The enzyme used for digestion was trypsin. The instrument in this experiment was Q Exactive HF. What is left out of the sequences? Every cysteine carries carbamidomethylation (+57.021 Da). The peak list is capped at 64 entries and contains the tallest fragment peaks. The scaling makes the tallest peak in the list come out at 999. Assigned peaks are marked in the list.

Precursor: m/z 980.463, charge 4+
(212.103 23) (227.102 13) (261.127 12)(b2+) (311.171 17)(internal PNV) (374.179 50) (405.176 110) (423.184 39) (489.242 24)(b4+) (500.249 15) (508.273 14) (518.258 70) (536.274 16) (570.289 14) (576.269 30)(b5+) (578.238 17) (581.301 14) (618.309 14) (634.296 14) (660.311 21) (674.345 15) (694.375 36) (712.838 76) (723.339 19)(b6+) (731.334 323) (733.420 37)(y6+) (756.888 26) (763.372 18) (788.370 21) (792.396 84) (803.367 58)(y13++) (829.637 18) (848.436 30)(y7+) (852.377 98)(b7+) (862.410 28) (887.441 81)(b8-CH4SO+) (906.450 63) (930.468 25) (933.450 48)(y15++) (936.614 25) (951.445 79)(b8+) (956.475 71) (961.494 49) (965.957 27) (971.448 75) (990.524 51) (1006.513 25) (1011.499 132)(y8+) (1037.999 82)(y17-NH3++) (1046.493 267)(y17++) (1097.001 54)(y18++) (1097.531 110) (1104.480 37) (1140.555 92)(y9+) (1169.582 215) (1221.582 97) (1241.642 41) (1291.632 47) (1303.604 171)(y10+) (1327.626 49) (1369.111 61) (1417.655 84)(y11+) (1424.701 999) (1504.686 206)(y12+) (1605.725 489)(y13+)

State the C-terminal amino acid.
The residue is arginine (R).

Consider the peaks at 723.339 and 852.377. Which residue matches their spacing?
The step is 129.038; glutamate (E) has residue mass 129.043 and matches it.

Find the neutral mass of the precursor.
With 1.00728 as the proton mass, (m/z − 1.00728) × 4 = 3917.823 Da.

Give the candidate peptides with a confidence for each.
M(ox)LLDSFEVQSPNVSYTPEFITSNYEYDTTKIDR
Probability correct: 0.99

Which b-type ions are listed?
b2, b4, b5, b6, b7 and b8.

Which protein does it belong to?
inositol-3-phosphate synthase (PPAR00522_LOCUS19933, A0A7S0VHK9, Polytomella parva), residues 1 to 33.

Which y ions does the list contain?
y6, y7, y8, y9, y10, y11, y12, y13, y15, y17 and y18.

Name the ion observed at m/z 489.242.
m/z 489.242 is assigned as b4+, that is, the first 4 residues (MLLD), charge 1+.